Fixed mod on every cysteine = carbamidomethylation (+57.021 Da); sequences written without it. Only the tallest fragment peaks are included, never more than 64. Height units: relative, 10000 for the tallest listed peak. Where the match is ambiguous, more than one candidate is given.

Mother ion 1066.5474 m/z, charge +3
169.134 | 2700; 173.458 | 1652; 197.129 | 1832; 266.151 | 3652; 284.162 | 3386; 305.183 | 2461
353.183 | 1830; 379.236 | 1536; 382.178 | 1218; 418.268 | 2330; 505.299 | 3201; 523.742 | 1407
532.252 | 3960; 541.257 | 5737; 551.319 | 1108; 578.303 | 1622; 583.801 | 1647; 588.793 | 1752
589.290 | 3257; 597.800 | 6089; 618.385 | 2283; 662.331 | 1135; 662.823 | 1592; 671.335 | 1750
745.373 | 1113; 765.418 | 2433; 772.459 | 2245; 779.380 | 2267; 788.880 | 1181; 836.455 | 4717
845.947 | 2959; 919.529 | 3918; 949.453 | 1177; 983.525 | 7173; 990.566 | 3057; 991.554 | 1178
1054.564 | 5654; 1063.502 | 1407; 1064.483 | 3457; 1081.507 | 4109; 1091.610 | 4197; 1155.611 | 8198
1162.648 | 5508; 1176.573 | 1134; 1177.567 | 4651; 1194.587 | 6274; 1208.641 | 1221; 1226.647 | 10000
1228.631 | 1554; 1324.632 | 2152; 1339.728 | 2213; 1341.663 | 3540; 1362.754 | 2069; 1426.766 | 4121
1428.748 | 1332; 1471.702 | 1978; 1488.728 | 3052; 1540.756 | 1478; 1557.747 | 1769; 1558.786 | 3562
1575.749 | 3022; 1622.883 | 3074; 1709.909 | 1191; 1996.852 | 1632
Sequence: QLAHQSNSTNIFFSPVSIATAFAM(+15.99)LSLGTK, high
Modified residues: oxidation on M24; Elemental formula: C143H225N37O44S; Calculated mass: 3196.6227 Da; Observed mass: 3196.620 Da; Order taken from the database: Q1-Q5, S6-N7, S8-N10, P15-V16, G28-K30
Labelled peaks: {"169.134": "int PV-CO", "197.129": "int PV", "266.151": "int SPV-H2O", "284.162": "int SPV", "305.183": "y3", "382.178": "int FFS", "418.268": "y4", "505.299": "y5", "532.252": "b10-H2O^2+", "541.257": "b10^2+", "578.303": "b5", "588.793": "b11-H2O^2+", "589.290": "b11-NH3^2+", "597.800": "b11^2+", "618.385": "y6", "662.331": "b12-H2O^2+", "662.823": "b12-NH3^2+", "671.335": "b12^2+", "765.418": "y7", "772.459": "y8-CH4SO", "779.380": "b7", "836.455": "y8", "919.529": "y9-CH4SO", "949.453": "b9-H2O", "983.525": "y9", "990.566": "y10-CH4SO", "1054.564": "y10", "1063.502": "b10-H2O", "1064.483": "b10-NH3", "1081.507": "b10", "1091.610": "y11-CH4SO", "1155.611": "y11", "1162.648": "y12-CH4SO", "1176.573": "b11-H2O", "1177.567": "b11-NH3", "1194.587": "b11", "1208.641": "y12-H2O", "1226.647": "y12", "1324.632": "b12-NH3", "1339.728": "y13", "1341.663": "b12", "1426.766": "y14", "1471.702": "b13-NH3", "1488.728": "b13", "1557.747": "b14-H2O", "1575.749": "b14", "1622.883": "y16", "1709.909": "y17"}

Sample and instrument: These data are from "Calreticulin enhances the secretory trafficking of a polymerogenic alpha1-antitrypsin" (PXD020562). The biological source of the sample is Homo sapiens. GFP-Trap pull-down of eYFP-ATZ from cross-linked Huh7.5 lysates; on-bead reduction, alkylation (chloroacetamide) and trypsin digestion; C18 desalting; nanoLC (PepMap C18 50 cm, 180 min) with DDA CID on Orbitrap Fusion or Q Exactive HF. Conditions of this sample: strain: Huh7.5; material: hepatoma cells; treatment: transfected with eYFP-ATZ; extract: GFP-Trap pull-down of eYFP-ATZ. Peptides were generated by digestion with trypsin. Peptide fragmentation: HCD.